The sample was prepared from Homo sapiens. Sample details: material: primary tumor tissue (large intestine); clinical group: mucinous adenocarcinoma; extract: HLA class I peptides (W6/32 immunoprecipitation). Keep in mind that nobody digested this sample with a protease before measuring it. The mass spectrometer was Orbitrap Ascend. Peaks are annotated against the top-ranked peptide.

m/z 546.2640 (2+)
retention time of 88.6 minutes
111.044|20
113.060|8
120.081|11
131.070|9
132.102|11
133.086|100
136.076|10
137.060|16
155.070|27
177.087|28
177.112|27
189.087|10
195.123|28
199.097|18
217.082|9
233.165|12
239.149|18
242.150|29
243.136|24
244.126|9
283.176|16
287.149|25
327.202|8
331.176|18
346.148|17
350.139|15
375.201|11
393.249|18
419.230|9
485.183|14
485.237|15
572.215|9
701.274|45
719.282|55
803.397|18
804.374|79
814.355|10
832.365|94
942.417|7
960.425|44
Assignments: 132.102 [y1]; 217.082 [b2]; 485.183 [b4]; 572.215 [b5]; 719.282 [b6]; 832.365 [b7]; 960.425 [b8]; 242.150 [y2-H2O]; 243.136 [y2-NH3]; 701.274 [b6-H2O]; 814.355 [b7-H2O]; 942.417 [b8-H2O]; 189.087 [a2]; 804.374 [a7]; 120.081 [imm F]
Peptide call: SEMHSFIQI
P(correct): 0.99
Also possible: n/a
PTMs: none
Molecular formula: C48H74N12O15S
Error: +1.6 ppm
Measured neutral mass: 1090.513 Da